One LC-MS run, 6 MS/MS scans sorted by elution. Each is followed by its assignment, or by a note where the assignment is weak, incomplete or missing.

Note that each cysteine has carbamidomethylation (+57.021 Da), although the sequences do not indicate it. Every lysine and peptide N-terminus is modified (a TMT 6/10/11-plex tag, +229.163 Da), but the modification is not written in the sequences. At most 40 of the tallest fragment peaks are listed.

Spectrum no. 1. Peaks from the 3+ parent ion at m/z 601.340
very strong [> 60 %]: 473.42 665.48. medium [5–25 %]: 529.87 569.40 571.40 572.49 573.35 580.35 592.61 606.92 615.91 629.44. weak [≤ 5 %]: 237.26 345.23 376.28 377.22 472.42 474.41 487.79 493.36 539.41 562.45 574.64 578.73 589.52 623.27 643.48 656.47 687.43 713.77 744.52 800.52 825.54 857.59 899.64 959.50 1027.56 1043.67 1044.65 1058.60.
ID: QVTN(+0.98)GGDGVTAVPK
Assignment confidence: probable
Other candidates: none
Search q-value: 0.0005; Source protein: NBAS subunit of NRZ tethering complex (NBAS, A2RRP1)
Peak annotations: 665.48 is b12(2+) | 473.42 is y2 | 606.92 is b11-H2O(2+) | 615.91 is b11(2+) | 571.40 is b10-H2O(2+) | 529.87 is b9(2+) | 580.35 is b10(2+) | 744.52 is y5 | 825.54 is y6-H2O | 1058.60 is b9 | 474.41 is y2 13C | 376.28 is y1 | 643.48 is y4 | 959.50 is b8

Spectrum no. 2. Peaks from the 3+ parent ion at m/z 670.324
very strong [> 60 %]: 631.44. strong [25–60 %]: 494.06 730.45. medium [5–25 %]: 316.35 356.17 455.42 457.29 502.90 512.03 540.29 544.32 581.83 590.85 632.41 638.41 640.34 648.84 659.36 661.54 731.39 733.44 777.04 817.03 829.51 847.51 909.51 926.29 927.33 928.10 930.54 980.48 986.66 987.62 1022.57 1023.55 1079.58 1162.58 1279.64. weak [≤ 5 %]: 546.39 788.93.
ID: NQYDN(+0.98)DVTVWSPQGR
Assignment confidence: possible
Other candidates: N(+0.98)QYDNDVTVWSPQGR (unlikely); NQ(+0.98)YDNDVTVWSPQGR (unlikely)
Positional isomers that this scan does not fully resolve.
Source protein: Proteasome subunit alpha type-1 (PSMA1, P25786)
Peak annotations for the leading candidate: 631.44 is b9-H2O(2+) | 730.45 is y6 | 544.32 is y5 | 581.83 is b8-H2O(2+) | 777.04 is b11(2+) | 733.44 is b10(2+) or b4-NH3 | 457.29 is y4 | 590.85 is b8(2+) | 829.51 is y7 | 1279.64 is b9 | 540.29 is b7(2+) | 980.48 is b6 | 731.39 is y6 13C | 1162.58 is b8-H2O | 640.34 is b9(2+) | 930.54 is y8 | 316.35 is a1 | 847.51 is b5-H2O | 1079.58 is b7

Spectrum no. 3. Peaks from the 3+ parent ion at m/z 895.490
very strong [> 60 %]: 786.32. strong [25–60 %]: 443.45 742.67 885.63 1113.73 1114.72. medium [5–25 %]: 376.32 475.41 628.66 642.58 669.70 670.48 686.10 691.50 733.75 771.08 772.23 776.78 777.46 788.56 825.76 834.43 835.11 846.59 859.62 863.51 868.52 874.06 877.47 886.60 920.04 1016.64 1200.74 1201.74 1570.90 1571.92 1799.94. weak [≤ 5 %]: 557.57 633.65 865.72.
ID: YRPEAPGPSVSLSPMPPSEVK at M+1
Assignment confidence: confident
Other candidates: none
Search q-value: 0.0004; Source protein: Sodium channel modifier 1 (SCNM1, Q9BWG6)
Peak annotations: 786.32 is b13(2+) | 443.45 is y6(2+) | 1113.73 is y8 | 885.63 is y6 | 742.67 is b12(2+) | 1114.72 is y8 13C | 886.60 is y6 13C | 686.10 is b11(2+) | 733.75 is b12-H2O(2+) | 788.56 is y5 | 1200.74 is y9 | 642.58 is b10(2+) | 1570.90 is b13 | 846.59 is b5 | 475.41 is y2 | 825.76 is b14-H2O(2+) | 691.50 is y4 | 868.52 is y6-NH3 | 376.32 is y1 | 1016.64 is y7 | 557.57 is y8(2+) | 633.65 is b10-H2O(2+)

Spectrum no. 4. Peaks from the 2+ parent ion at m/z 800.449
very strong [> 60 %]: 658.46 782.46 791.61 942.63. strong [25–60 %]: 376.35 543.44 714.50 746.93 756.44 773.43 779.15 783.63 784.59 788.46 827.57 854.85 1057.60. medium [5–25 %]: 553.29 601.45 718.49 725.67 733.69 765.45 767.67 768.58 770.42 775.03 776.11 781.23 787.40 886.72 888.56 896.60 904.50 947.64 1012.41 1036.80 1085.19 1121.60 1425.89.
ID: DAANLLN(+0.98)DALAIR
Assignment confidence: confident
Other candidates: none
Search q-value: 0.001; Source protein: Kinesin light chain 1 (KLC1, Q07866)
Peak annotations: 658.46 is y6 | 791.61 is precursor-H2O(2+) | 942.63 is b7 | 543.44 is y5 | 1057.60 is b8 | 773.43 is y7 | 756.44 is y7-NH3 | 827.57 is b6 | 714.50 is b5 | 886.72 is y8 | 601.45 is b4 | 1425.89 is b12

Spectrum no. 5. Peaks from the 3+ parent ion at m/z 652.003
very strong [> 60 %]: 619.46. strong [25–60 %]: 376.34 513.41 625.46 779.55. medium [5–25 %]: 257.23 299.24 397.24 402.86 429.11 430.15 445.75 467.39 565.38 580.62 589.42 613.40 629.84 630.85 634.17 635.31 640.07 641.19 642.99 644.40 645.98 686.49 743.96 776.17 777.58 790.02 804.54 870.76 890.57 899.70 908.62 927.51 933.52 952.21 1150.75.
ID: S(+79.97)PVTTLLECMHK
Assignment confidence: confident
Other candidates: none
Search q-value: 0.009; Source protein: Double-stranded RNA-specific adenosine deaminase (ADAR, P55265)
Peak annotations: 619.46 is precursor-H3PO4(3+) | 779.55 is y11(2+) | 376.34 is y1 | 513.41 is y2 | 630.85 is y8(2+) | 397.24 is b1 | 402.86 is y4(2+) | 777.58 is b5-H2O | 565.38 is a3 | 790.02 is b11(2+) | 890.57 is b6-H2O | 804.54 is y4 | 908.62 is b6 | 644.40 is y3 | 933.52 is y5 | 580.62 is y7(2+) | 257.23 is y2(2+) | 467.39 is y5(2+) | 445.75 is b6-H2O(2+) | 1150.75 is b8

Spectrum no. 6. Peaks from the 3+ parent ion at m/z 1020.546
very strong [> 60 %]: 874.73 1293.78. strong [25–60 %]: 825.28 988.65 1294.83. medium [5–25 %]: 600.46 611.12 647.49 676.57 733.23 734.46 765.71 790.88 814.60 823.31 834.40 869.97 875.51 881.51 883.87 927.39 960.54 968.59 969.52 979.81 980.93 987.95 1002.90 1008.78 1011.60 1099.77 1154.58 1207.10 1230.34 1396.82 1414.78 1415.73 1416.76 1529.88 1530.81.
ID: AMIPGDHSSIIIDSVPEVSFSPSSK at M+1
Assignment confidence: probable
Other candidates: none
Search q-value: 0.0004; Source protein: Zinc fingers and homeoboxes protein 3 (ZHX3, Q9H4I2)
Peak annotations: 874.73 is b15-H2O(2+) | 1293.78 is y10 | 1294.83 is y10 13C | 825.28 is b14-H2O(2+) | 790.88 is b13(2+) | 647.49 is y4 | 676.57 is b11(2+) | 883.87 is b15(2+) | 834.40 is b14(2+) | 881.51 is y6 | 733.23 is b12(2+) | 968.59 is y7 | 734.46 is y5 | 1207.10 is b21(2+) | 814.60 is b6

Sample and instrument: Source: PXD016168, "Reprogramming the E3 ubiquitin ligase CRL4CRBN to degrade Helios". Source species: Homo sapiens. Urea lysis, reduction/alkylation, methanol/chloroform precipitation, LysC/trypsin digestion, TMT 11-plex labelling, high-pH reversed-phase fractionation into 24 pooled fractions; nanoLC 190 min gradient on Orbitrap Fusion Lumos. Sample conditions: run type: fraction series; strain: Jurkat; material: cells; health: T-cell acute lymphoblastic leukemia cell line; time: 4 hours; tmt channels: vehicle (DMSO) x3, ALV1 1 µM, ALV2 1 µM; fraction: 17. Digestion was done with trypsin. How were the spectra acquired? On Orbitrap Fusion Lumos, using CID. The fragment scans are low resolution (about ±0.5 m/z).